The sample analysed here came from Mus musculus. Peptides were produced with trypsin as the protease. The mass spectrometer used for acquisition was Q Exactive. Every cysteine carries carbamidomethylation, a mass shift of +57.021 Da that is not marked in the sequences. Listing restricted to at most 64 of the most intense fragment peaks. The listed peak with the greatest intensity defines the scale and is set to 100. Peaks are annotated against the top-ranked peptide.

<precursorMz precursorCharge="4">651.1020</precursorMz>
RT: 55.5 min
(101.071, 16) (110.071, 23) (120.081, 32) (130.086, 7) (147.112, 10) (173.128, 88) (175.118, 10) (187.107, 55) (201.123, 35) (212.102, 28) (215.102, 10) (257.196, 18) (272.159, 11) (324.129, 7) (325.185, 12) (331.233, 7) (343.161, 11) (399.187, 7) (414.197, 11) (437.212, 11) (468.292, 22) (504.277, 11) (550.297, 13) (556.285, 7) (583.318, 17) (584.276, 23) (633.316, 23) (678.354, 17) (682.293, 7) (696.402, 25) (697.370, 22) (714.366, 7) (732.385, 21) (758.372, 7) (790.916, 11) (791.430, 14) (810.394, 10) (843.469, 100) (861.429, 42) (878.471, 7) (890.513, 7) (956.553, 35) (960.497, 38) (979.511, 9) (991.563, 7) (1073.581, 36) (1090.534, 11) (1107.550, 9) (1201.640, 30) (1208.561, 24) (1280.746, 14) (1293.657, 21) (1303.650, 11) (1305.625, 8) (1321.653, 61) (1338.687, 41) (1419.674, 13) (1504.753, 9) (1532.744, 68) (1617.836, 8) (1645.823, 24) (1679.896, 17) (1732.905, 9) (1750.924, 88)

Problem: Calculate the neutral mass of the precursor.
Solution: 2600.379 Da, found by subtracting 1.00728 from the m/z and multiplying the difference by 4.

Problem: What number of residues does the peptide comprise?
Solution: 23 residues.

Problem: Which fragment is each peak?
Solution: {"y1 +K": 147.112, "y3 +AL": 331.233, "y4 +H": 468.292, "y5 +D": 583.318, "y6 +L": 696.402, "y7 +F": 843.469, "y8 +L": 956.553, "b2 +DV": 215.102, "b3 +Q": 343.161, "b4 +A": 414.197, "b6 +MH": 682.293, "b7 +K": 810.394, "b11": 1208.561, "b12 +L": 1321.653, "b14 +PN": 1532.744, "b15 +L": 1645.823, "y1-NH3": 130.086, "b12-H2O": 1303.650, "b14-NH3++": 758.372, "a2": 187.107, "a12": 1293.657, "a14": 1504.753, "a15": 1617.836, "internal-PN": 212.102, "internal-DHA": 324.129, "internal-LPN": 325.185, "internal-PVSD": 399.187, "internal-LDHA": 437.212, "Q immonium": 101.071, "H immonium": 110.071, "F immonium": 120.081}

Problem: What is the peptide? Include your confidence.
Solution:
1. DVQAMHKPVSDLPNLLFLDHALK, 0.99

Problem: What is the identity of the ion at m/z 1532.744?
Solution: The signal at m/z 1532.744 corresponds to b14, namely the first 14 residues (DVQAMHKPVSDLPN), charge 1+.

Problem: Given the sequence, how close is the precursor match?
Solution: The mass error is +0.2 ppm, as the calculated m/z is 651.1019.